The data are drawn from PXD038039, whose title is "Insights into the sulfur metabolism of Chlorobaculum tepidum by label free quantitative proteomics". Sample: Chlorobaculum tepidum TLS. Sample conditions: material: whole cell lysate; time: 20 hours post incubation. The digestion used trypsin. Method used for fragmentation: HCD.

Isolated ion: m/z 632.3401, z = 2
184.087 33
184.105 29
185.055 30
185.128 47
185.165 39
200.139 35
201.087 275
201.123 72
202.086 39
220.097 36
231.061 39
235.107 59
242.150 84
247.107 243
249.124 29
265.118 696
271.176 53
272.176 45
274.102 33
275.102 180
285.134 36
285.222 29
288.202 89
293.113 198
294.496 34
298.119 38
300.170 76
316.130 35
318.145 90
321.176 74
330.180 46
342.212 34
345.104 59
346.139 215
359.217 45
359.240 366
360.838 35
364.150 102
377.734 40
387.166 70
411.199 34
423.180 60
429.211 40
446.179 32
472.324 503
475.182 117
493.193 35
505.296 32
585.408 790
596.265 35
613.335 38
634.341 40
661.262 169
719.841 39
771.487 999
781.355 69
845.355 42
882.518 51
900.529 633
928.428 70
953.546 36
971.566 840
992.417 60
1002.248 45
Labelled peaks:
288.202,y(2) +LR
359.240,y(3) +A
472.324,y(4) +I
585.408,y(5) +L
771.487,y(6) +W
900.529,y(7) +E
971.566,y(8) +A
293.113,b(2) +EY
364.150,b(3) +A
493.193,b(4) +E
271.176,y(2)-NH3
342.212,y(3)-NH3
377.734,y(6)-NH3²⁺
882.518,y(7)-H2O
275.102,b(2)-H2O
346.139,b(3)-H2O
475.182,b(4)-H2O
661.262,b(5)-H2O
265.118,a(2)
185.128,internal IA
201.087,internal AE
235.107,internal YA
272.176,internal WL-CO
298.119,internal EW-H2O
300.170,internal WL
316.130,internal EW
387.166,internal AEW
411.199,internal EWL-H2O
429.211,internal EWL
Proposed peptide: EYAEWLIALR
Confidence: very high
Modified residues: none | Calculated mass: 1262.6659 Da | Mass error: -0.2 ppm | Bond coverage: 7 of 9 | Precursor neutral mass: 1262.666 Da